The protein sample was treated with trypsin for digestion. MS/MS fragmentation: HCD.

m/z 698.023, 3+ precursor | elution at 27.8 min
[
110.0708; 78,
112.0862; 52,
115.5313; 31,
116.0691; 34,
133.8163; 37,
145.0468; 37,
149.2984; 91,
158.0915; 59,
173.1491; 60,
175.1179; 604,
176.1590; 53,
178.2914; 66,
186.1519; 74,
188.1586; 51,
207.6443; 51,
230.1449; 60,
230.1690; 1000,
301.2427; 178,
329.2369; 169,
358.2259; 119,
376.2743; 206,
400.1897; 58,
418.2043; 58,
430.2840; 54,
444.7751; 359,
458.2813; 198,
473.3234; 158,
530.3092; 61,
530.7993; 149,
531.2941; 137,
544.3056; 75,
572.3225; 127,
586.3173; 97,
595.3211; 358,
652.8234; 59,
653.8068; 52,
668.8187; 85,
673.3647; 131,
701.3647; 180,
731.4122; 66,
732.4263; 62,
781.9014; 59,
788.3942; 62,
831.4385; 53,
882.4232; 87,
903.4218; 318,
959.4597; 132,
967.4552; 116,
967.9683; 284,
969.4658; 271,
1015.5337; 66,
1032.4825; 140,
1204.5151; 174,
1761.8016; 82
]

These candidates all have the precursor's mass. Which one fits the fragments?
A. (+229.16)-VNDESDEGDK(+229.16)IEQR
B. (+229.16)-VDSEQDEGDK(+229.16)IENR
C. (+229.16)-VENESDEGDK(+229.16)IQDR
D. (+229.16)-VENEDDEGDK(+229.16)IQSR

C; (+229.16)-VENESDEGDK(+229.16)IQDR.

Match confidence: very high
Assignments:
m/z 112.0862: Imm-R-NH3
m/z 158.0915: y_1-NH3
m/z 175.1179: y_1
m/z 230.1690: tag ion
m/z 301.2427: a_1
m/z 329.2369: b_1
m/z 400.1897: y_3-H2O
m/z 418.2043: y_3
m/z 430.2840: a_2
m/z 444.7751: y_5^2
m/z 458.2813: b_2
m/z 530.3092: int GDK(+229.16)
m/z 530.7993: y_7^2
m/z 531.2941: y_4
m/z 572.3225: b_3
m/z 586.3173: y_8-H2O^2
m/z 595.3211: y_8^2
m/z 652.8234: y_9^2
m/z 701.3647: b_4
m/z 788.3942: b_5
m/z 882.4232: y_13^2
m/z 903.4218: b_6
m/z 959.4597: b_13^2
m/z 1204.5151: b_9